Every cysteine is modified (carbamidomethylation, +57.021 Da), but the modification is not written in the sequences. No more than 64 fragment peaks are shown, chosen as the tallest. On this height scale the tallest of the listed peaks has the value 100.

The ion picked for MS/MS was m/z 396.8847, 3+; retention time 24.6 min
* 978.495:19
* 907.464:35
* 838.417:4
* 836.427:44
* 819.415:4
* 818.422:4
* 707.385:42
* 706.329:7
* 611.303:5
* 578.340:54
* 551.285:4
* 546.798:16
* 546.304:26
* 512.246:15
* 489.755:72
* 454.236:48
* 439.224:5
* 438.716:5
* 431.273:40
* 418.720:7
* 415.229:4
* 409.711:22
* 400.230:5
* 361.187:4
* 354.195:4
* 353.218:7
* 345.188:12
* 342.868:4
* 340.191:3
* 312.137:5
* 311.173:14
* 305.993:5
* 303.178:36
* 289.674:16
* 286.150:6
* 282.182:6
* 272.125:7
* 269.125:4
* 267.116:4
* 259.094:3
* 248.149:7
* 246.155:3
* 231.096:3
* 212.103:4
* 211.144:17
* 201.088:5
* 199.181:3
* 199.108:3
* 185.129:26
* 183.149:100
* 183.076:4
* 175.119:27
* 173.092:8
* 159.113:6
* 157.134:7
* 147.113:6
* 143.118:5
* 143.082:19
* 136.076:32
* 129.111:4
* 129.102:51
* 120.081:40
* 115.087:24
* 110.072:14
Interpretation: PIAAEEFKQR, very high, 99%
Mods: none; Chemical formula: C53H85N15O16; Monoisotopic mass: 1187.6299 Da; Species: Homo sapiens; Measured neutral mass: 1187.632 Da
Fragment ions:
183.149	a2
489.755	y8(2+)
578.340	y4
454.236	y7(2+)
836.427	y6
707.385	y5
120.081	immonium F
431.273	y3
303.178	y2
907.464	y7
175.119	y1
185.129	internal-IA
115.087	internal-AA-CO
409.711	y6-H2O(2+)
143.082	internal-AA
978.495	y8
211.144	b2
289.674	y4(2+)
345.188	y5-H2O(2+)
173.092	internal-AE-CO
418.720	y6(2+)
157.134	internal-IA-CO
272.125	internal-AAE
353.218	b4
282.182	b3
286.150	y2-NH3
201.088	internal-AE
611.303	b6
818.422	y6-H2O
354.195	y5(2+)
183.076	internal-AE-H2O
231.096	internal-EE-CO
259.094	internal-EE

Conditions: Sampled organism(s): Homo sapiens. The data were collected using HCD fragmentation.